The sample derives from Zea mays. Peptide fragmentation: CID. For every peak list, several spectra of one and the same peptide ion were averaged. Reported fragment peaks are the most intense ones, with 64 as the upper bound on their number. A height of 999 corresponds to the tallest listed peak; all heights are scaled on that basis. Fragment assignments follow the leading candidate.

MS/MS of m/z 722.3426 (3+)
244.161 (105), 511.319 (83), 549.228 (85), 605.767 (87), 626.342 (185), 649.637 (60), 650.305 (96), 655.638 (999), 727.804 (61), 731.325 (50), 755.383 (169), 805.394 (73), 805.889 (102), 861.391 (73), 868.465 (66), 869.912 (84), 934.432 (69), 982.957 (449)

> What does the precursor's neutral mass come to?
2164.006 Da. Working: subtract the proton mass 1.00728 from the m/z, then multiply by 3.

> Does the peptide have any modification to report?
No, none.

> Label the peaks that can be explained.
- 244.16: y2
- 511.32: y5
- 626.34: y6
- 655.64: y17+++
- 755.38: y7
- 805.39: y14++
- 805.89: y14++ isotope
- 861.39: y15-NH3++
- 868.47: y8
- 869.91: y15++
- 934.43: y16++
- 982.96: y17++

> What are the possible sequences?
#1 AEPEEPKEEEELEDAPVPK [0.99]